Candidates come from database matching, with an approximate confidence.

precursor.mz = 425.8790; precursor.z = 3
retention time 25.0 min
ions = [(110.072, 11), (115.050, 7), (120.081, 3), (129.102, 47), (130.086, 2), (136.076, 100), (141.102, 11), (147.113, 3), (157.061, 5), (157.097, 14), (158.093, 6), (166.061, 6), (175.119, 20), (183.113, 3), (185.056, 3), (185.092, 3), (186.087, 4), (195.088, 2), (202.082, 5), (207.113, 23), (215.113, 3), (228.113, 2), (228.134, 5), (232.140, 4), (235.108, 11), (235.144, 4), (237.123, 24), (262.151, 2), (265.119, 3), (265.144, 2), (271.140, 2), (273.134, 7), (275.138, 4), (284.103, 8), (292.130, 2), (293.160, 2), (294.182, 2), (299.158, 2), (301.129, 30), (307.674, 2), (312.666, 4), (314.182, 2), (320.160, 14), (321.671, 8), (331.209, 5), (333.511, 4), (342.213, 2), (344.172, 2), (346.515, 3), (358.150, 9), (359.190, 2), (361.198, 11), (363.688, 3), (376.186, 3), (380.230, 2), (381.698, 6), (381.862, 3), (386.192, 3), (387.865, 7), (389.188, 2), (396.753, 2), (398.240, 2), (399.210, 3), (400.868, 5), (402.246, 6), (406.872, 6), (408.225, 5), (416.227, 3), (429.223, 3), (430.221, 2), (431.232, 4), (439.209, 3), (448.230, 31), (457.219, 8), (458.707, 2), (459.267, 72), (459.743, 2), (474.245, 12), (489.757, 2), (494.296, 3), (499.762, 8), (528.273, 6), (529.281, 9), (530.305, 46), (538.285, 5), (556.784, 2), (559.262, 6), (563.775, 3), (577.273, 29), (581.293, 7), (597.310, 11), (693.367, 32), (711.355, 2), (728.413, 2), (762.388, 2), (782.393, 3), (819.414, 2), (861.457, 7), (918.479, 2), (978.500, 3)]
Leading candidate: YHGVK[+114.0429]ESWR, 0.99
Chemical formula: C57H82N18O16
Precursor error: -0.4 ppm
Matched intensity: 34%
Bonds covered: 8 of 8
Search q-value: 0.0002
From protein: 60s ribosomal protein l32 (A0A0F7SUB6)
Protein positions: 23-31
Peak labels: [(175.119, "y1"), (361.198, "y2"), (448.230, "y3"), (577.273, "y4"), (819.414, "y5"), (918.479, "y6"), (459.743, "y6++"), (556.784, "y8++"), (301.129, "b2"), (358.150, "b3"), (457.219, "b4"), (158.093, "y1-NH3"), (344.172, "y2-NH3"), (430.221, "y3-H2O"), (559.262, "y4-H2O"), (439.209, "b4-H2O"), (273.134, "a2"), (429.223, "a4"), (528.273, "int GVK[+114.0429]E"), (110.072, "imm(H)"), (136.076, "imm(Y)")]

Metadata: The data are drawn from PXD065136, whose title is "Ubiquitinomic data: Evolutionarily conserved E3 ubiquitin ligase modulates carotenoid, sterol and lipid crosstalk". Organism: Phaffia rhodozyma. Experimental condition: strain: CBS 6938; genotype: wild type; material: cells; time: 12 h culture; extract: K-ε-GG ubiquitin remnant peptide enrichment. Enzymatic digestion was performed using trypsin. MS/MS on Q Exactive HF-X, fragmentation by HCD.